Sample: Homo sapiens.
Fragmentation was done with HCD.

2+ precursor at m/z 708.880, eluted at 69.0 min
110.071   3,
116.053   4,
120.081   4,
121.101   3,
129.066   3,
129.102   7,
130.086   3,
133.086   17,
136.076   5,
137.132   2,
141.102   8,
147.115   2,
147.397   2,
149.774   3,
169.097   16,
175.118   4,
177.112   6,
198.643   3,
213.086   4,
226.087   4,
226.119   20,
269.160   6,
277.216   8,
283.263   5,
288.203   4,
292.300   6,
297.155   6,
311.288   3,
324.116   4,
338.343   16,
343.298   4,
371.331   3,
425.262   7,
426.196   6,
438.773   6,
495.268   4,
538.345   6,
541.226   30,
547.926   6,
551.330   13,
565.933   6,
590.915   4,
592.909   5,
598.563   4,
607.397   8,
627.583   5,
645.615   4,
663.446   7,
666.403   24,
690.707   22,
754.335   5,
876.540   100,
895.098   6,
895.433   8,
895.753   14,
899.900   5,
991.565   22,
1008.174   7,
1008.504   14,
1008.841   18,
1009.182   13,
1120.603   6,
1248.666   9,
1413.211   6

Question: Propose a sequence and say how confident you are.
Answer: PAGAEDPLGAIHLR (confident)

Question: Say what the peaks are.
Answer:
Imm-H	110.071
int(AG)	129.066
a2	141.102
b2	169.097
y1	175.118
int(DP)	213.086
b3	226.119
a4	269.160
y2	288.203
b4	297.155
y3	425.262
b5	426.196
y8++	438.773
y4	538.345
b6	541.226
y6	666.403
y8	876.540
y9	991.565
y10	1120.603
y12	1248.666

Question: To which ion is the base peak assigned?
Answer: m/z 876.540 is labelled y8, which refers to the last 8 residues (PLGAIHLR), charge 1+.

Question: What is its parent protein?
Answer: Pleckstrin (PLEK, P08567), residues 280 to 293.

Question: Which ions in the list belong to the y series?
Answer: y1, y2, y3, y4, y6, y8, y9, y10 and y12.

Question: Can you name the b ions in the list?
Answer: b2, b3, b4, b5 and b6.